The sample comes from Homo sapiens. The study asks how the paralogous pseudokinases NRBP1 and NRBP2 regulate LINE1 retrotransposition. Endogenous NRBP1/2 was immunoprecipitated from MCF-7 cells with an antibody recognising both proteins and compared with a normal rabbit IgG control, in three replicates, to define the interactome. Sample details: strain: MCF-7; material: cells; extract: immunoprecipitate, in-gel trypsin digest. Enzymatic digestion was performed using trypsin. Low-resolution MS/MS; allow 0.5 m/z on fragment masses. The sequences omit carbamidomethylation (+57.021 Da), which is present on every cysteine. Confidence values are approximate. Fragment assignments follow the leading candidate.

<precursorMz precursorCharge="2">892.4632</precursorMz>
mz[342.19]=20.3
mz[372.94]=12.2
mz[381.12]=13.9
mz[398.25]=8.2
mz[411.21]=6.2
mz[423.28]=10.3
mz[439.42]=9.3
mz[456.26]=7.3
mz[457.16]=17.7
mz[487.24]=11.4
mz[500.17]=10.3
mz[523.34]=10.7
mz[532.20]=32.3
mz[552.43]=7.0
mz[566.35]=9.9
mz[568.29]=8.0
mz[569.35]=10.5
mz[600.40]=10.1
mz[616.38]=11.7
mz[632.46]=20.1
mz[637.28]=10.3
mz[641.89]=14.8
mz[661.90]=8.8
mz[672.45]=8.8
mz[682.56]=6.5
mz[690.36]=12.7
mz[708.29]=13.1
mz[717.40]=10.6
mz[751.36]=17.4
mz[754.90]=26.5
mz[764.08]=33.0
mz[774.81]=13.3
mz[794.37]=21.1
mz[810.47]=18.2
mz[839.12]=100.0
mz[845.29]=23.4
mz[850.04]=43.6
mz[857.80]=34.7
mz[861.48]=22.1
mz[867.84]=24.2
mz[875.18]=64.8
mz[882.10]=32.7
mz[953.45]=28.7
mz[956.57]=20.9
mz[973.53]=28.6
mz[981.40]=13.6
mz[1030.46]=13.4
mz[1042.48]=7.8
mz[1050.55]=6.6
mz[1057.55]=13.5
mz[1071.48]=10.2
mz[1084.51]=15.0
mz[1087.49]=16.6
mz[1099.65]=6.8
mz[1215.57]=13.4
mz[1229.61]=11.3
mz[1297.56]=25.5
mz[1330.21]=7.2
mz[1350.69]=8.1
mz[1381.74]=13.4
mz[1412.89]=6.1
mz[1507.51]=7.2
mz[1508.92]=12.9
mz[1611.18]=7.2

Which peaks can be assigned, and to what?
mz,ion
973.53,y8
1297.56,b11
845.29,y7
794.37,b7-NH3
342.19,b3
1087.49,y9
1215.57,y10
616.38,y5
487.24,y4 or y8^2
717.40,y6
569.35,b5
423.28,y7^2
456.26,b4
1050.55,b9-NH3

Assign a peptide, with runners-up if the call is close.
[-17.0265]-QTENLKNQQTENLLK
Match confidence: 99%

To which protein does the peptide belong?
Protein FAM83B (FAM83B, Q5T0W9), residues 647 to 661.

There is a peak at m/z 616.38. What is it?
mz=616.38; ion=y5; description=the last 5 residues (ENLLK), charge 1+

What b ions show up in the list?
b3, b4, b5 and b11.